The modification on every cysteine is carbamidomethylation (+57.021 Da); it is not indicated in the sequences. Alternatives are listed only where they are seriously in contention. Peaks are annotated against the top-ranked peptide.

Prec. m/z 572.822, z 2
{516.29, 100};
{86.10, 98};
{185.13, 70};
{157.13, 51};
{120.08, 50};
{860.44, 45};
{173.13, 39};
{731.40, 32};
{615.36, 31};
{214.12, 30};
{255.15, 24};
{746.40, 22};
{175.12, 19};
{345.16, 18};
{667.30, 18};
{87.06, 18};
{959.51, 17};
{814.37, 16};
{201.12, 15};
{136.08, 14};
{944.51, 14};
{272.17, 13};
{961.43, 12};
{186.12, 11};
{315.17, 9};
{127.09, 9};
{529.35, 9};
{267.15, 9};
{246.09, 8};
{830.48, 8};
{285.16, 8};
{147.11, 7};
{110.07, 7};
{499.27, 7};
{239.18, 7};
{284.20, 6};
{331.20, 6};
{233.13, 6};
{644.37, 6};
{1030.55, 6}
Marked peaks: Imm-L/I = 86.10, a2 = 173.13, y6 = 731.40, y1 = 175.12, Imm-N = 87.06, b2 = 201.12, y8 = 944.51, b3 = 315.17, y4 = 529.35, y7 = 830.48, y5 = 644.37
Sequence: SLNVSDLLQR
Confidence: 0.98
Alternative assignments: -
Elemental formula: C48H85N15O17
Calculated mass: 1143.6248 Da
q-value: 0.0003
Precursor neutral mass: 1143.629 Da
Stretches of unproven order: S1-L2, L7-Q9

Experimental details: The enzyme used for digestion was trypsin. Fragmentation used: HCD.